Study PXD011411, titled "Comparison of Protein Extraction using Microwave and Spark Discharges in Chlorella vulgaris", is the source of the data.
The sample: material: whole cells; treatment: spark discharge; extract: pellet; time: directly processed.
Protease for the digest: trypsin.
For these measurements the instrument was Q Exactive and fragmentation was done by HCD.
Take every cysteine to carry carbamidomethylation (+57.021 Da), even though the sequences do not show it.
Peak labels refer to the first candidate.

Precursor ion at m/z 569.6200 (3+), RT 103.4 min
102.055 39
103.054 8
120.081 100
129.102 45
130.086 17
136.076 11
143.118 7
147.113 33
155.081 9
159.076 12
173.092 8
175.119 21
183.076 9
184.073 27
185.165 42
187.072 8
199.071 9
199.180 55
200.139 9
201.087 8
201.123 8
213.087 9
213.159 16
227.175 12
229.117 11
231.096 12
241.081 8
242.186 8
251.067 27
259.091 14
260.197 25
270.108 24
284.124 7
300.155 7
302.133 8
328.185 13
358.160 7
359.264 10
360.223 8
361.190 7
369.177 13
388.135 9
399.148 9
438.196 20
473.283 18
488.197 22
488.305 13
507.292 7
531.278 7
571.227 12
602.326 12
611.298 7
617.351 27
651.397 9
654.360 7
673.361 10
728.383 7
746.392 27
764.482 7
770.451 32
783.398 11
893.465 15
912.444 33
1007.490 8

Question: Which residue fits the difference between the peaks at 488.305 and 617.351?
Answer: gap=129.046; residue=glutamate (E); residue mass=129.043

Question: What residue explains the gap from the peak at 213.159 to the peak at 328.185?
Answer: Subtraction gives 115.026, which matches the residue mass of aspartate (D) (115.027).

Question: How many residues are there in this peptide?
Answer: 15 residues.

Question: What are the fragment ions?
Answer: 102.055 Imm-E; 120.081 Imm-F; 129.102 y1-18; 130.086 y1-17; 147.113 y1; 185.165 a2; 213.159 b2; 242.186 y2-18; 260.197 y2; 284.124 internal ATE-18; 300.155 internal LDA; 302.133 internal ATE; 328.185 b3; 358.160 internal EEV; 359.264 y3; 388.135 internal EEE; 488.305 y4; 611.298 b6-18; 617.351 y5; 728.383 y6-18; 746.392 y6; 893.465 y7

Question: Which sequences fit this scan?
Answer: VLDATEANFEEEVLK
How sure: 99%

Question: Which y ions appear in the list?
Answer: y1, y2, y3, y4, y5, y6 and y7.

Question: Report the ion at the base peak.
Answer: The peak at m/z 120.081 belongs to Imm-F, i.e. the immonium ion of phenylalanine.